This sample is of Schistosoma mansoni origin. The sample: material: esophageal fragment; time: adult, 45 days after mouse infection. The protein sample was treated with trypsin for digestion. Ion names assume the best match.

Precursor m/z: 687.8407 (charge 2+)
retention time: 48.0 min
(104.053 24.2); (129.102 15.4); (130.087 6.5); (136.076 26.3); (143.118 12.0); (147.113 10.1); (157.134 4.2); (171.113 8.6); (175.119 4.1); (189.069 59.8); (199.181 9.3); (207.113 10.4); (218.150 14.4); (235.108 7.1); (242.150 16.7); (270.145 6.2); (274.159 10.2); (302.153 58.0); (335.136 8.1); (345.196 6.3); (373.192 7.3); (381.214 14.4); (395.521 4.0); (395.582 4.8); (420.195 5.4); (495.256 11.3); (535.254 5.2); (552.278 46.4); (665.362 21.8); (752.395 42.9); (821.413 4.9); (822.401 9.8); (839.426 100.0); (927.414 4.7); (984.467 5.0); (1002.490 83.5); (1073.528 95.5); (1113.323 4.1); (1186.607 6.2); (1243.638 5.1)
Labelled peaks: 147.113 is y1 +K, 218.150 is y2 +A, 381.214 is y3 +Y, 495.256 is y4 +N, 552.278 is y5 +G, 665.362 is y6 +I, 752.395 is y7 +S, 839.426 is y8 +S, 1002.490 is y9 +Y, 1073.528 is y10 +A, 1186.607 is y11 +I, 1243.638 is y12 +G, 189.069 is b2 +MG, 302.153 is b3 +I, 373.192 is b4 +A, 129.102 is y1-H2O, 130.087 is y1-NH3, 535.254 is y5-NH3, 821.413 is y8-H2O, 822.401 is y8-NH3, 274.159 is a3, 345.196 is a4, 143.118 is internal-GI-CO, 171.113 is internal-GI, 207.113 is internal-AY-CO, 235.108 is internal-AY, 242.150 is internal-GIA, 335.136 is internal-GNY, 104.053 is Imm-M, 136.076 is Imm-Y
Proposed peptide: MGIAYSSIGNYAK
Est. probability: 99%
Other candidates: none found
Formula: C61H95N15O19S
Theoretical neutral mass: 1373.6649 Da
Precursor mass error: +1.4 ppm
Explained intensity: 94%
Protein: Putative heat shock protein 70 (Hsp70)-interacting protein (A0A3Q0KH17)
Residues: 157-169
Stretches of unproven order: none